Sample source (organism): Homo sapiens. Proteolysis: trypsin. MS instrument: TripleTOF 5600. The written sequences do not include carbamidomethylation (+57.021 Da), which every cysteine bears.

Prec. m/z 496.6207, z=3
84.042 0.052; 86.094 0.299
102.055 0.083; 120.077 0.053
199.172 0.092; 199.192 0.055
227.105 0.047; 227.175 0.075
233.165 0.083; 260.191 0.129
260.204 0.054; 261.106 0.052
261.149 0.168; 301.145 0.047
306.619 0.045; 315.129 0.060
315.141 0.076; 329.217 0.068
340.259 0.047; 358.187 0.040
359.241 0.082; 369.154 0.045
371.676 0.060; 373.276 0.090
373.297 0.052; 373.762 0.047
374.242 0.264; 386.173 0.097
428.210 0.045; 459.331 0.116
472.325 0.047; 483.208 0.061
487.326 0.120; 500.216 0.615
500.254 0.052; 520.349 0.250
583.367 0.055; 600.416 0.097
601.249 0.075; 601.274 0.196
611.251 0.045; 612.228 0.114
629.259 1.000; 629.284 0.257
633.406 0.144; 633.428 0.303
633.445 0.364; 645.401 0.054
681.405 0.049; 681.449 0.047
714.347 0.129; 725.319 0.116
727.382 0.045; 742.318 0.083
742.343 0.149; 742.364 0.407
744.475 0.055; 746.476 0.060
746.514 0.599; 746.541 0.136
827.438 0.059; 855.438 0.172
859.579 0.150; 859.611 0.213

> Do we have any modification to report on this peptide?
No, nothing to report.

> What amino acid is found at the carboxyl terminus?
It is lysine (K).

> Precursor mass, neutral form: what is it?
Using (m/z − 1.00728) × 3, the mass is 1486.840 Da.

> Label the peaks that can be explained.
Imm-L/I (86.094), Imm-E (102.055), LL internal (227.175), y2 (260.191), b5-NH3^2+ (306.619), b5^2+ (315.141), LLL internal (340.259), a3 (358.187), b3-NH3 (369.154), b6^2+ (371.676), y3 (373.276), y6^2+ (373.762), LLF internal (374.242), b3 (386.173), b7^2+ (428.210), LLLF internal (487.326), b4 (500.216), y4 (520.349), b5-H2O (611.251), b5-NH3 (612.228), b5 (629.259), y5 (633.428), a6 (714.347), b6-NH3 (725.319), b6 (742.343), y6 (746.514), b7 (855.438), y7 (859.611)

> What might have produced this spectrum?
RDNNELLLFILK (confident, 99%)

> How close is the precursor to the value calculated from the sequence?
Against the calculated m/z of 496.6242, the error is -7.0 ppm.

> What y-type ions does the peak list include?
y2, y3, y4, y5, y6 and y7.

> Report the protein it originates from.
DNA replication licensing factor MCM2 (MCM2, P49736), residues 826 to 837.

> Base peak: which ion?
m/z 629.259: b5, the first 5 residues (RDNNE), charge 1+.